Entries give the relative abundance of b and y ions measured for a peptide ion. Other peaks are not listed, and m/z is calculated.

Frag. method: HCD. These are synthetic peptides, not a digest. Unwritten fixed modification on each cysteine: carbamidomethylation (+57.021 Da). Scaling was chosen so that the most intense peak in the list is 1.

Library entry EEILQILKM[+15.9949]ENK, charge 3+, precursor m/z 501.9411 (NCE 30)
add_peak(147.113, 0.073) (y1); add_peak(259.092, 0.083) (b2); add_peak(261.156, 0.134) (y2); add_peak(333.168, 0.060) (y5(2+));
add_peak(389.710, 0.113) (y6(2+)); add_peak(446.252, 0.207) (y7(2+)); add_peak(485.261, 0.055) (b4); add_peak(510.281, 0.433) (y8(2+));
add_peak(537.234, 0.097) (y4); add_peak(557.812, 0.014) (b9(2+)); add_peak(566.823, 1.000) (y9(2+)); add_peak(623.365, 0.413) (y10(2+));
add_peak(665.329, 0.164) (y5); add_peak(687.887, 0.043) (y11(2+)); add_peak(778.413, 0.214) (y6); add_peak(891.497, 0.207) (y7);
add_peak(1019.555, 0.042) (y8)

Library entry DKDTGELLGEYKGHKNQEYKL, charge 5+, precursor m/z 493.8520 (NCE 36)
add_peak(132.102, 0.326) (y1); add_peak(230.606, 0.004) (b4(2+)); add_peak(244.129, 0.130) (b2); add_peak(259.116, 0.025) (b5(2+));
add_peak(260.197, 0.375) (y2); add_peak(308.171, 0.020) (y7(3+)); add_peak(323.638, 0.101) (b6(2+)); add_peak(340.684, 0.005) (y5(2+));
add_peak(359.156, 0.197) (b3); add_peak(372.865, 0.009) (y9(3+)); add_peak(380.180, 0.021) (b7(2+)); add_peak(397.706, 0.010) (y6(2+));
add_peak(415.563, 0.014) (y10(3+)); add_peak(423.260, 0.156) (y3); add_peak(460.204, 0.127) (b4); add_peak(461.753, 0.088) (y7(2+));
add_peak(469.565, 0.008) (b13(3+)); add_peak(469.917, 0.182) (y11(3+)); add_peak(512.932, 0.041) (y12(3+)); add_peak(517.225, 0.267) (b5);
add_peak(530.283, 0.037) (y8(2+)); add_peak(531.939, 1.000) (y13(3+)); add_peak(552.303, 0.042) (y4); add_peak(557.949, 0.014) (b15(3+));
add_peak(558.793, 0.145) (y9(2+)); add_peak(569.634, 0.518) (y14(3+)); add_peak(607.328, 0.054) (y15(3+)); add_peak(622.841, 0.104) (y10(2+));
add_peak(646.268, 0.494) (b6); add_peak(680.361, 0.027) (y5); add_peak(703.844, 0.018) (b13(2+)); add_peak(704.373, 0.189) (y11(2+));
add_peak(759.352, 0.222) (b7); add_peak(768.894, 0.043) (y12(2+)); add_peak(794.404, 0.068) (y6); add_peak(797.405, 0.478) (y13(2+));
add_peak(836.420, 0.011) (b15(2+)); add_peak(853.947, 0.082) (y14(2+)); add_peak(922.499, 0.035) (y7); add_peak(1059.558, 0.008) (y8);
add_peak(1116.580, 0.022) (y9)

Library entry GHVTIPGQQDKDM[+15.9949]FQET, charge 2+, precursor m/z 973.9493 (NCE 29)
add_peak(120.066, 0.013) (y1); add_peak(195.088, 0.921) (b2); add_peak(294.156, 0.775) (b3); add_peak(395.204, 0.756) (b4);
add_peak(508.288, 0.528) (b5); add_peak(720.309, 0.048) (y12(2+)); add_peak(790.421, 0.032) (b8); add_peak(849.899, 0.079) (b15(2+));
add_peak(914.392, 0.152) (y7); add_peak(914.420, 0.152) (b16(2+)); add_peak(945.439, 0.027) (y16(2+)); add_peak(1029.419, 0.064) (y8);
add_peak(1033.506, 0.027) (b10); add_peak(1342.558, 0.038) (y11); add_peak(1439.611, 1.000) (y12); add_peak(1552.695, 0.071) (y13);
add_peak(1653.742, 0.064) (y14); add_peak(1752.811, 0.036) (y15)

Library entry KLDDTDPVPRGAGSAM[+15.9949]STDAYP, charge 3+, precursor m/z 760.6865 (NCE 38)
add_peak(116.071, 1.000) (y1); add_peak(242.186, 0.082) (b2); add_peak(279.134, 0.144) (y2); add_peak(357.213, 0.151) (b3);
add_peak(472.240, 0.070) (b4); add_peak(688.315, 0.440) (b6); add_peak(705.355, 0.112) (b14(2+)); add_peak(740.873, 0.337) (b15(2+));
add_peak(814.391, 0.082) (b16(2+)); add_peak(884.436, 0.067) (b8); add_peak(965.944, 0.058) (b19(2+))

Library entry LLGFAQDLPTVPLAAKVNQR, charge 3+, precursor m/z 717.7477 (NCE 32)
add_peak(175.119, 0.212) (y1); add_peak(227.175, 0.439) (b2); add_peak(284.197, 0.373) (b3); add_peak(303.178, 0.032) (y2);
add_peak(358.214, 0.034) (y6(2+)); add_peak(393.733, 0.077) (y7(2+)); add_peak(417.220, 0.061) (y3); add_peak(431.265, 0.041) (b4);
add_peak(450.275, 0.047) (y8(2+)); add_peak(498.801, 0.671) (y9(2+)); add_peak(502.302, 0.023) (b5); add_peak(516.289, 0.147) (y4);
add_peak(548.335, 0.092) (y10(2+)); add_peak(630.361, 0.065) (b6); add_peak(644.384, 0.134) (y5); add_peak(647.385, 1.000) (y12(2+));
add_peak(703.928, 0.210) (y13(2+)); add_peak(715.421, 0.155) (y6); add_peak(745.388, 0.112) (b7); add_peak(761.441, 0.195) (y14(2+));
add_peak(786.458, 0.169) (y7); add_peak(825.470, 0.174) (y15(2+)); add_peak(858.472, 0.070) (b8); add_peak(860.989, 0.255) (y16(2+));
add_peak(899.542, 0.071) (y8); add_peak(934.523, 0.070) (y17(2+)); add_peak(955.525, 0.070) (b9); add_peak(963.034, 0.226) (y18(2+));
add_peak(996.595, 0.934) (y9); add_peak(1019.576, 0.044) (y19(2+)); add_peak(1196.711, 0.048) (y11); add_peak(1293.764, 0.319) (y12)